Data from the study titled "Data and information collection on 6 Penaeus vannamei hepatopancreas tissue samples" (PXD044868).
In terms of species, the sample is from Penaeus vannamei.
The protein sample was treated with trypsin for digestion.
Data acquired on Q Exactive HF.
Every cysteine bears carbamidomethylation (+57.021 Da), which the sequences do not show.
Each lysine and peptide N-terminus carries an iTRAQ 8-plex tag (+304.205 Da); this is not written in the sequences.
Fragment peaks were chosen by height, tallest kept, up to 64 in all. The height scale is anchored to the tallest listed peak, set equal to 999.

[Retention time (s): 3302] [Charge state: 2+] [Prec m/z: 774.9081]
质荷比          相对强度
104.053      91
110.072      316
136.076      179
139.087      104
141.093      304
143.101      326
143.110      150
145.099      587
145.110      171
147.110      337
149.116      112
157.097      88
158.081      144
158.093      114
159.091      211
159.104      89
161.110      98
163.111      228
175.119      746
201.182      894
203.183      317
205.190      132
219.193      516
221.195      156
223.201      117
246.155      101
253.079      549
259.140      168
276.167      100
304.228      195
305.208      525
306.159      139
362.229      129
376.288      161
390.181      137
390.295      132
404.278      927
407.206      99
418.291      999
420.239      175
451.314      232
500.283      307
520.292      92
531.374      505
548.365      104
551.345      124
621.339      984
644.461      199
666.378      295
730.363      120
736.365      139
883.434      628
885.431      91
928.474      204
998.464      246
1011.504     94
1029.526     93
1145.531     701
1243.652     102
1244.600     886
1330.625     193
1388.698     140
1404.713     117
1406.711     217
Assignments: 621.34 -> y5, 404.28 -> b1, 175.12 -> y1, 1145.53 -> y9, 883.43 -> y7, 666.38 -> b3, 998.46 -> y8, 928.47 -> b5, 259.14 -> y2-17, 376.29 -> a1, 736.37 -> y6, 390.18 -> y3-17, 551.35 -> b2, 158.09 -> y1-17, 276.17 -> y2, 407.21 -> y3, 1011.50 -> b6-18, 1029.53 -> b6, 520.29 -> y4, 104.05 -> imm M
Peptide candidates:
#1 VFDFDTLMTR - 0.99
Modifications: only the fixed ones
Formula: C63[13C]7H109N16[15N]O20S
Intensity explained: 34%
Backbone bonds with an ion: 9 of 9
Species: Penaeus vannamei
Observed mass: 1547.802 Da
Cleavage: one end was not made by the enzyme